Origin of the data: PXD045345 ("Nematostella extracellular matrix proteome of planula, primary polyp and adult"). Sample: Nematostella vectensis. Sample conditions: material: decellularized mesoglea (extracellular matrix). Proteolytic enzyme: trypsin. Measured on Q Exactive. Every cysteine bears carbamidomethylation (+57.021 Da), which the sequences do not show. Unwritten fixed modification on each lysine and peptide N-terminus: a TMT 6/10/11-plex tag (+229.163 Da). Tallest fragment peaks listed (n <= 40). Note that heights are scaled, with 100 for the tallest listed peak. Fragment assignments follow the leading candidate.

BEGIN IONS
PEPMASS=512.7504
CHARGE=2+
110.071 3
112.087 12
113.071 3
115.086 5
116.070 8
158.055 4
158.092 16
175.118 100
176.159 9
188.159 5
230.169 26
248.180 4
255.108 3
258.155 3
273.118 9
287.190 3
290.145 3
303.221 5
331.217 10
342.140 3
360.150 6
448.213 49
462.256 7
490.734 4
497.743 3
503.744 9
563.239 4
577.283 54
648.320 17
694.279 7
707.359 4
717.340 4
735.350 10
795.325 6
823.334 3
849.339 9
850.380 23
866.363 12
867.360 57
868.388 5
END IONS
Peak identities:
  175.12 y1
  577.28 b3
  448.21 y4
  230.17 tag ion
  850.38 b6
  648.32 b4
  158.09 y1-NH3
  112.09 imm(R-NH3)
  331.22 b1
  735.35 b5
  503.74 precursor-H2O 2+
  273.12 y2-NH3
  694.28 y6
  462.26 b2
  360.15 y3-NH3
  303.22 a1
  563.24 y5
  717.34 b5-H2O
  707.36 a5
  290.15 y2
Proposed sequence: TMDASDR (99%)
Modified residues: only the fixed ones
Calculated mass: 1023.4858 Da
Cleavages seen: 6 of 6
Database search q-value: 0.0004
Neutral mass: 1023.486 Da